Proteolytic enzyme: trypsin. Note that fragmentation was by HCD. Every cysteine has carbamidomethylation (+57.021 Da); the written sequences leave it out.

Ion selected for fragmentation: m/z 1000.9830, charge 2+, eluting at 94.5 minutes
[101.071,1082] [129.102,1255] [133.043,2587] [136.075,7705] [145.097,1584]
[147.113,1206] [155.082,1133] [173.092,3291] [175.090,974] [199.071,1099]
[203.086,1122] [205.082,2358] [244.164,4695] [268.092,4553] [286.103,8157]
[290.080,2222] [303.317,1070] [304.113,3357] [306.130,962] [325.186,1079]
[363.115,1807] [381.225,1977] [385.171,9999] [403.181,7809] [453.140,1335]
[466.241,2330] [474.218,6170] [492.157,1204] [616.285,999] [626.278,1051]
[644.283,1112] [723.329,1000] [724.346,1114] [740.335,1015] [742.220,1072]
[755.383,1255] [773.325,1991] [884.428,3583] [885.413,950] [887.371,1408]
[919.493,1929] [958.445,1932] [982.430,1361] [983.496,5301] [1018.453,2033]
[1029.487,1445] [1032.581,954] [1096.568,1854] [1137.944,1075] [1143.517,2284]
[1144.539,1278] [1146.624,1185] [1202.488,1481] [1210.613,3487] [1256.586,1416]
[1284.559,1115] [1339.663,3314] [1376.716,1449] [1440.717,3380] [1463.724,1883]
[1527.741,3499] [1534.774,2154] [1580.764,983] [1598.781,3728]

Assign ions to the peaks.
{"147.113": "y1", "244.164": "y2", "381.225": "y3", "755.383": "y6", "884.428": "y7", "983.496": "y8", "1096.568": "y9", "1210.613": "y10", "1339.663": "y11", "1440.717": "y12", "1527.741": "y13", "1598.781": "y14", "304.113": "b3", "403.181": "b4", "474.218": "b5", "129.102": "y1-H2O", "919.493": "y8-CH4SO", "1032.581": "y9-CH4SO", "1146.624": "y10-CH4SO", "1376.716": "y12-CH4SO", "1534.774": "y14-CH4SO", "1580.764": "y14-H2O", "199.071": "b2-H2O", "286.103": "b3-H2O", "385.171": "b4-H2O", "644.283": "b7-H2O", "773.325": "b8-H2O", "887.371": "b9-H2O"}

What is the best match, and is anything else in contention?
#1 [Acetyl]-SSSVASTENIVENM[Oxidation]LHPK | secure

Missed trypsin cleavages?
No, none.